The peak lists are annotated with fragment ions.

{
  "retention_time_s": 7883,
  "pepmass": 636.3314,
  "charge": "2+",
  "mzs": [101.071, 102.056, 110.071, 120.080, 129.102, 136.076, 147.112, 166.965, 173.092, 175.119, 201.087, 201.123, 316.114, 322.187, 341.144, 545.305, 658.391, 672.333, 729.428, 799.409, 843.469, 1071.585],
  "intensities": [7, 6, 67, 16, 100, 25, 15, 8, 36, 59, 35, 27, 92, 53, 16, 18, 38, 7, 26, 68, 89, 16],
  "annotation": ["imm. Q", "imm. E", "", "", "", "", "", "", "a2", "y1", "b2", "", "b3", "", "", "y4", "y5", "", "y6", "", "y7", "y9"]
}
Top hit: AEDINALEQIR [almost certain]
Formula: C53H90N16O20; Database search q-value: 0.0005; Source protein: Phenylalanine--tRNA ligase alpha subunit (pheS, Q88K23); Organism: Pseudomonas putida

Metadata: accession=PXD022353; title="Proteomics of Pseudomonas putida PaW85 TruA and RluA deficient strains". This sample is of Pseudomonas putida KT2440 origin. Sample conditions: strain: PaW85 (KT2440 isogenic); material: whole cells; genotype: truA deletion; medium: M9 glucose + casamino acids; time: mid-log phase. The peptides come from proteins digested with trypsin. Spectra were acquired on LTQ Orbitrap XL.